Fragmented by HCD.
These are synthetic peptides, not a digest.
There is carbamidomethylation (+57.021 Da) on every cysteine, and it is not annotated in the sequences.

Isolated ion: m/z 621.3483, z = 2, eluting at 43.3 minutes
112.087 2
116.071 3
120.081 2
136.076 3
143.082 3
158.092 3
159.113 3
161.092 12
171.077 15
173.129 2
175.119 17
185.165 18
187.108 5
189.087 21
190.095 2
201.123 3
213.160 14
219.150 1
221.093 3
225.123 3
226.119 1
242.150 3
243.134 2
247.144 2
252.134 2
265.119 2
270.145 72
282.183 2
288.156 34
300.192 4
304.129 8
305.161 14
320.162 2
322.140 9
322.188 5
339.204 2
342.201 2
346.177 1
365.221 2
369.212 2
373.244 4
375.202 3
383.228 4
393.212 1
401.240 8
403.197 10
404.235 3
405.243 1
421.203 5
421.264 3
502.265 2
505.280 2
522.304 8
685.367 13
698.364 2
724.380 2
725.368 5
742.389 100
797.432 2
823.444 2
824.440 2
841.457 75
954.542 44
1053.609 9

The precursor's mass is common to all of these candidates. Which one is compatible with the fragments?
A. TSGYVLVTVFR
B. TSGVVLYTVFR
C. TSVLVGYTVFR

TSVLVGYTVFR, candidate C. Matched b and y ion counts: 6 for A, 7 for B and 11 for C.

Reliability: 99%
Fragment ions:
ion	m/z
immonium R-NH3	112.087
immonium F	120.081
immonium Y	136.076
y1-NH3	158.092
int SV-CO	159.113
a2	161.092
b2-H2O	171.077
int TV-CO	173.129
y1	175.119
int VL-CO	185.165
int SV	187.108
b2	189.087
int TV	201.123
int VL	213.160
int VF-CO	219.150
int GY	221.093
int VF	247.144
int YT	265.119
b3-H2O	270.145
int SVL-H2O	282.183
b3	288.156
int SVL	300.192
int GYT-H2O	304.129
y2-NH3	305.161
int VGY	320.162
int GYT	322.140
y2	322.188
a4	373.244
b4-H2O	383.228
b4	401.240
y4-NH3	505.280
y4	522.304
y5	685.367
y6-H2O	724.380
y6-NH3	725.368
y6	742.389
y7-H2O	823.444
y7	841.457
y8	954.542
y9	1053.609